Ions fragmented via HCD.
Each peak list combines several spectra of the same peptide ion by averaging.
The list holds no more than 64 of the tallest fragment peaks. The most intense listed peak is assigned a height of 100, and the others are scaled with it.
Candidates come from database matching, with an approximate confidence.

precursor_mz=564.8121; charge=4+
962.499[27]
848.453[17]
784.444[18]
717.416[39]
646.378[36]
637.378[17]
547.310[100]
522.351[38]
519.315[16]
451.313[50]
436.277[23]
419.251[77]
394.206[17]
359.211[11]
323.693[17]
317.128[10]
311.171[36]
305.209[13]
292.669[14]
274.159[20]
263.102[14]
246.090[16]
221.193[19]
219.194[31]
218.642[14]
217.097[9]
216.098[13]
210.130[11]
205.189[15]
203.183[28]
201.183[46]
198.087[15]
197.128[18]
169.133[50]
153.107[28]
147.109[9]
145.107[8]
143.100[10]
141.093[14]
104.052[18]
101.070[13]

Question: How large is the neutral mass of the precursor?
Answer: Neutral mass = 4 × (m/z − 1.00728) = 2255.219 Da.

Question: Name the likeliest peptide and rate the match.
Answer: [+304.2054]-NQVAMNPVNTVFDAK[+304.2054]
Match probability: 0.99

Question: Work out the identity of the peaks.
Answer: 101.070 is imm. Q, 104.052 is imm. M, 169.133 is int PV-CO, 197.128 is int PV, 198.087 is int NT-H2O, 216.098 is int NT, 246.090 is int MN, 263.102 is int FD, 305.209 is cleaved tag, 311.171 is int NPV, 317.128 is int AMN, 419.251 is b1, 451.313 is y1, 519.315 is a2, 522.351 is y2, 547.310 is b2, 637.378 is y3, 646.378 is b3, 717.416 is b4, 784.444 is y4, 848.453 is b5, 962.499 is b6

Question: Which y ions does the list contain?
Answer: y1, y2, y3 and y4.

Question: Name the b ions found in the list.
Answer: b1, b2, b3, b4, b5 and b6.

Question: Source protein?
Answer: Heat shock 70 kDa protein 18 (HSP70-18, Q9C7X7), residues 60 to 74 (other genes whose proteins hold it: 2).

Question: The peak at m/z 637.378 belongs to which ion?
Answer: The signal at m/z 637.378 corresponds to y3, namely the last 3 residues (DAK), charge 1+.